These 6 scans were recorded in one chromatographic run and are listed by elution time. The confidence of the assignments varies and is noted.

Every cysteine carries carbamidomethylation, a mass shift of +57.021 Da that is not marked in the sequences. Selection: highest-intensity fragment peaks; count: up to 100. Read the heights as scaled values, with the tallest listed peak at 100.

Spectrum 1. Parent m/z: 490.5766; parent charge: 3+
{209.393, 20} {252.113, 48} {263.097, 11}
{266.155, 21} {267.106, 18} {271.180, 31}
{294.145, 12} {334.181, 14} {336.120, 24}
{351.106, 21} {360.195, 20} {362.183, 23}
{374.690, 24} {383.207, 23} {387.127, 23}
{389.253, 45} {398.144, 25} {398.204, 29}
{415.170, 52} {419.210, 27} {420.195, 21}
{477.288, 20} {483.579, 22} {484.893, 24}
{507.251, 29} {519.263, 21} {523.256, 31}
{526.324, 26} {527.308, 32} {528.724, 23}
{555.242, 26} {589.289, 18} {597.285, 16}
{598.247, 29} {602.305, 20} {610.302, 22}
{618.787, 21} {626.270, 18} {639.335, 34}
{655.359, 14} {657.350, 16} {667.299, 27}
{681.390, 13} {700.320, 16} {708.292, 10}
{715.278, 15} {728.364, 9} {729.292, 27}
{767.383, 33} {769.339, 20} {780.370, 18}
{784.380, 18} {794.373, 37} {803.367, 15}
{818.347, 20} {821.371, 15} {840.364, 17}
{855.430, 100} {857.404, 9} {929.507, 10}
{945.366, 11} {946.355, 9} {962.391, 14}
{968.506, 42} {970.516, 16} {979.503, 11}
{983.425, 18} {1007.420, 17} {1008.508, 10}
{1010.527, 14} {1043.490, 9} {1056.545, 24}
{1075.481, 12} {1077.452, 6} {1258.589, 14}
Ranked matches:
#1 YNHSLAEEHTLR (0.99)
Intensity explained: 29%
Species: Escherichia coli
Labelled peaks: 855.43 y7, 415.17 b3, 389.25 y3, 968.51 y8, 767.38 y6-17, 271.18 y2-17, 398.20 y10^3, 419.21 y7-18^2, 398.14 b3-17, 484.89 precursor-17^3, 519.26 y9-18^2, 784.38 y6, 597.29 b5-18, 655.36 y5

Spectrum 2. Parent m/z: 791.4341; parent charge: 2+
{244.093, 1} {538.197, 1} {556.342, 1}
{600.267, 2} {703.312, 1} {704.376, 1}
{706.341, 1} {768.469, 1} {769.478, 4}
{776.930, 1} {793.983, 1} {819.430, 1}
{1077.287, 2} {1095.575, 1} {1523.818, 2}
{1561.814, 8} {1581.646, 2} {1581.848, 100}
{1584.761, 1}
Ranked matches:
#1 RLESGYLYLGSPVK (0.60)
#2 anything else (0.40)
Labelled peaks: 819.43 b7, 706.34 b6, 1095.58 b9, 704.38 y13-18^2

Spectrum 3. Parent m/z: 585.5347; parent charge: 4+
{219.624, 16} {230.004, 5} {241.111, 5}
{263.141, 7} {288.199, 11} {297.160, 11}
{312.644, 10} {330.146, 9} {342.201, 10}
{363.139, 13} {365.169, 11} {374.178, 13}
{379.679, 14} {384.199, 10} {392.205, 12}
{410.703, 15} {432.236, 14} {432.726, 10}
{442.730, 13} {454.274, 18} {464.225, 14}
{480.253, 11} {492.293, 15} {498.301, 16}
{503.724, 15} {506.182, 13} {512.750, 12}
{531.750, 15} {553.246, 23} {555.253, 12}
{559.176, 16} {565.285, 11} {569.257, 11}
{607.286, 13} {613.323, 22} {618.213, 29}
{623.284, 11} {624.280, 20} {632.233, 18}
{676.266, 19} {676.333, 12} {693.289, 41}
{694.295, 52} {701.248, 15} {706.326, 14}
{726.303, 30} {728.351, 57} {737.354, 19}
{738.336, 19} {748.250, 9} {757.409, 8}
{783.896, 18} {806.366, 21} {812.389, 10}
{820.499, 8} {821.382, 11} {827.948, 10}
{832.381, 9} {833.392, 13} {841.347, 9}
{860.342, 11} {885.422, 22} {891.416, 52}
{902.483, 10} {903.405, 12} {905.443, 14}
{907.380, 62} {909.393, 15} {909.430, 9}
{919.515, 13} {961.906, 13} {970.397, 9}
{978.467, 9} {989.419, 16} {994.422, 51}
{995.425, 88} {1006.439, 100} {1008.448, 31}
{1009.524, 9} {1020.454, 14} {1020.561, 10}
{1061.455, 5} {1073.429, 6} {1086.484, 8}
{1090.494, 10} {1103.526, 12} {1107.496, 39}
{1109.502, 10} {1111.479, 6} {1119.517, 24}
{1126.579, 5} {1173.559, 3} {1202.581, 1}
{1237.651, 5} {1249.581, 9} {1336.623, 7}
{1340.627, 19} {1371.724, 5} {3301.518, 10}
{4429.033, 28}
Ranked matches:
#1 ISGYRNDVSDLIDYDDHTLK (0.90)
Intensity explained: 23%
Species: Escherichia coli
Labelled peaks: 1006.44 y8, 728.35 y6, 891.42 y7, 1107.50 b10, 1119.52 y9, 613.32 y5, 806.37 b7, 989.42 y8-17, 498.30 y4, 503.72 y8^2, 905.44 b8, 342.20 internal-DLI, 1202.58 b11-18

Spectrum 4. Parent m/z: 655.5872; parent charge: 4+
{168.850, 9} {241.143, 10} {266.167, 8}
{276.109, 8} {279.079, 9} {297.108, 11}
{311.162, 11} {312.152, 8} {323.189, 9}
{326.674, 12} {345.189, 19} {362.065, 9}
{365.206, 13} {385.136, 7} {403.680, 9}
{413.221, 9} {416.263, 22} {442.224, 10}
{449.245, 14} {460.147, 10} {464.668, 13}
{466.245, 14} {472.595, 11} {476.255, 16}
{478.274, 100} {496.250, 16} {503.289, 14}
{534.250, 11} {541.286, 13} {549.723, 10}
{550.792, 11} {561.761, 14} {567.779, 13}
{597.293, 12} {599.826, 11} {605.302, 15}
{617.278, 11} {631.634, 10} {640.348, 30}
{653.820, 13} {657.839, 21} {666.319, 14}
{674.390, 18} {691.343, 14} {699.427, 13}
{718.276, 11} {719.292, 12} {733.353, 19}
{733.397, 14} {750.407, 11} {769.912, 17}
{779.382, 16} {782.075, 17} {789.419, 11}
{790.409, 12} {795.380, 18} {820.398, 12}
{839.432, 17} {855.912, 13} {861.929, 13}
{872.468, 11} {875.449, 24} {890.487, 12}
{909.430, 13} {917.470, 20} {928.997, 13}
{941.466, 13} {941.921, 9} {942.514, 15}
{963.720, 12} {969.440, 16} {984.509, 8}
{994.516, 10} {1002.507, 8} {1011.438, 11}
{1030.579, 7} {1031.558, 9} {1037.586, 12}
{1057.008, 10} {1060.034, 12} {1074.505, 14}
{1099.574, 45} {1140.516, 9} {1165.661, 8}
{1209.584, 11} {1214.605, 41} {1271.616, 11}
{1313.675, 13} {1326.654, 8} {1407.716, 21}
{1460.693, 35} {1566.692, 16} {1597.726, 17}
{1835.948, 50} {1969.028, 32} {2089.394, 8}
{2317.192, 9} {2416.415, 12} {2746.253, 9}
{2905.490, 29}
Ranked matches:
#1 IAHGVPVGGELEM[Oxidation]VDGTTLSHSLAGR (0.90)
Intensity explained: 26%
Species: Escherichia coli
Labelled peaks: 478.27 b5, 1099.57 y11, 1214.61 y12, 1460.69 y14, 640.35 y6, 416.26 y4, 917.47 b10, 674.39 b7, 795.38 y15^2, 503.29 y5, 653.82 b13^2, 1313.68 y13, 541.29 y11-18^2, 1209.58 y24-17^2, 1030.58 b11

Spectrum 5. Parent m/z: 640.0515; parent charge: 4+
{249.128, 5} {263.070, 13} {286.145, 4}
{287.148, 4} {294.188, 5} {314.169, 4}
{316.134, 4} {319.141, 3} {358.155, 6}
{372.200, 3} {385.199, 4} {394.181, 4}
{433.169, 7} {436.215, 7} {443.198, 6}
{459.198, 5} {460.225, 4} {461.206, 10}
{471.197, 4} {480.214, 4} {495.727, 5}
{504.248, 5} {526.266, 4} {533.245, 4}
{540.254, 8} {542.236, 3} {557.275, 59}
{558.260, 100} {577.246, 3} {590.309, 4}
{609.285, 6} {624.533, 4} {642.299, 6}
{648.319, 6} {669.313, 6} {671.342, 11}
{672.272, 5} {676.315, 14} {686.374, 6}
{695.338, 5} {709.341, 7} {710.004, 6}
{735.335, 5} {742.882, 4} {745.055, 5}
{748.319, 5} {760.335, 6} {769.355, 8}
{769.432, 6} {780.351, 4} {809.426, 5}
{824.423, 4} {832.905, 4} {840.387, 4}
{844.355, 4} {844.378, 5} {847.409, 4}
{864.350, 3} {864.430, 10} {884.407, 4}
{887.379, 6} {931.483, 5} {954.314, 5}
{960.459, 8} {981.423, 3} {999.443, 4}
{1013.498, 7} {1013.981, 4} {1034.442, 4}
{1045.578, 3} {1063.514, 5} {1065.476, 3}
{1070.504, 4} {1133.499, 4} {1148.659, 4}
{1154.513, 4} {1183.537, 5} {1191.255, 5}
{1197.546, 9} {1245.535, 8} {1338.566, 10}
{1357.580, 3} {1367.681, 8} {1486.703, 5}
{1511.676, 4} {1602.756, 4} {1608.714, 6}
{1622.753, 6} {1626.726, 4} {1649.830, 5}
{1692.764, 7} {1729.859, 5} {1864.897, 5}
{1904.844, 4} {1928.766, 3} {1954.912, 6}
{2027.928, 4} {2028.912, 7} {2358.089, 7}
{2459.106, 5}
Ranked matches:
#1 VADM[Oxidation]VANFAHEIDTYGHIPNGNR (0.90)
Intensity explained: 18%
Species: Escherichia coli
Labelled peaks: 557.28 y5, 864.43 y8, 540.25 y5-17, 1013.50 y18^2, 433.17 b4, 1622.75 y14, 443.20 y4-17, 1954.91 y17, 1183.54 b11-18, 847.41 y15^2, 286.15 b3, 460.23 y4

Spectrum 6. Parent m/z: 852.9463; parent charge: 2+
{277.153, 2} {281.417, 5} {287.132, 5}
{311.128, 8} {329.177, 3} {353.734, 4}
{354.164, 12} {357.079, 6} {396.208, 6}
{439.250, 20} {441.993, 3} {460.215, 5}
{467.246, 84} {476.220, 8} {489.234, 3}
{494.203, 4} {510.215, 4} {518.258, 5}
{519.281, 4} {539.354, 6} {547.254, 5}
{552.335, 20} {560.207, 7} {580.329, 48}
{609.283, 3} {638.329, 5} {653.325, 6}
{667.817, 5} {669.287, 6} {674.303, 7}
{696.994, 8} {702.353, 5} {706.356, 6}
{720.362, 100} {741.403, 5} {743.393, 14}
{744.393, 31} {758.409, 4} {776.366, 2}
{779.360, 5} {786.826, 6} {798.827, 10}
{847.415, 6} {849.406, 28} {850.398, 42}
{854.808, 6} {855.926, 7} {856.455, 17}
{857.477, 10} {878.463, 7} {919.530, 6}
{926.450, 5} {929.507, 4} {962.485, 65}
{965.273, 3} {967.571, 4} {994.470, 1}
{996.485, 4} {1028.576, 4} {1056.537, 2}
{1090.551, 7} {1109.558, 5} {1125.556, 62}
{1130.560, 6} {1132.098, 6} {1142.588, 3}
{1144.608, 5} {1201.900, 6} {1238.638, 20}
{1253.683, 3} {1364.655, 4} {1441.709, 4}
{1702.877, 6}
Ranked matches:
#1 [Gln->pyro-Glu]-QIEILYIEPIDGYR (0.90)
Intensity explained: 56%
Species: Escherichia coli
Labelled peaks: 720.36 y6, 467.25 b4, 962.49 y8, 1125.56 y9, 580.33 b5, 849.41 y7, 1238.64 y10, 439.25 a4, 552.34 a5, 743.39 b6, 354.16 b3, 702.35 y6-18, 519.28 internal-EILY, 277.15 internal-LY

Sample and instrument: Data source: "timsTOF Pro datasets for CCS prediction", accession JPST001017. The sample was obtained from Escherichia coli. Tryptic digest of E. coli proteins, SCX StageTip fractionation, LC-MS/MS on timsTOF Pro with trapped ion mobility. Proteins were digested with trypsin. Acquisition instrument: timsTOF Pro.